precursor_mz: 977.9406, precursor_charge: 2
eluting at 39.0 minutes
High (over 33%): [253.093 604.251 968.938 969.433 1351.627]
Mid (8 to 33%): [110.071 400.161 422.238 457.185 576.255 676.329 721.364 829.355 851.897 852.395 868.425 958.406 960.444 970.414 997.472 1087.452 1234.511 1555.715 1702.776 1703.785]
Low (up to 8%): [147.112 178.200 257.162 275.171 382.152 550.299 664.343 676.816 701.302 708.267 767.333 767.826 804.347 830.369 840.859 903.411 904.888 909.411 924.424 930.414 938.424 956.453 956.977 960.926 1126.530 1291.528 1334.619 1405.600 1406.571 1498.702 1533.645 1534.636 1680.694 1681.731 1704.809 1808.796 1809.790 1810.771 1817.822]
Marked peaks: y1 147.112, y2 275.171, y3 422.238, y4 550.299, y5 664.343, y6 721.364, y7 868.425, y8 997.472, y9 1126.530, y11 1351.627, y11++ 676.329, y12 1498.702, y13 1555.715, y14 1702.776, y14++ 851.897, y15 1817.822, y15++ 909.411, b2 253.093, b3 400.161, b4 457.185, b5 604.251, b6 701.302, b7 829.355, b8 958.406, b9 1087.452, b10 1234.511, b11 1291.528, b12 1405.600, b13 1533.645, b13++ 767.333, b14 1680.694, b14++ 840.859, b15 1808.796, b15++ 904.888, y2-H2O 257.162, y11-NH3 1334.619, b3-H2O 382.152, a5 576.255, a8 930.414, prec-H2O++ 968.938, prec-NH3++ 969.433, H immonium 110.071, y14++ iso1 852.395, b13 iso1 1534.636, y14 iso1 1703.785, b15 iso1 1809.790
Best match: HDFGFPQEEFGNQFQK (99%)
Modified residues: none | Calculated mass: 1953.8646 Da | Mass error: +1.1 ppm | Explained intensity: 90% | Bond coverage: 15 of 15 | Precursor neutral mass: 1953.867 Da | Residues whose order the peaks leave open: none

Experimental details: Conditions of this sample: run type: standard. The spectra were recorded with HCD fragmentation. No biological sample was used; the peptides were synthesised.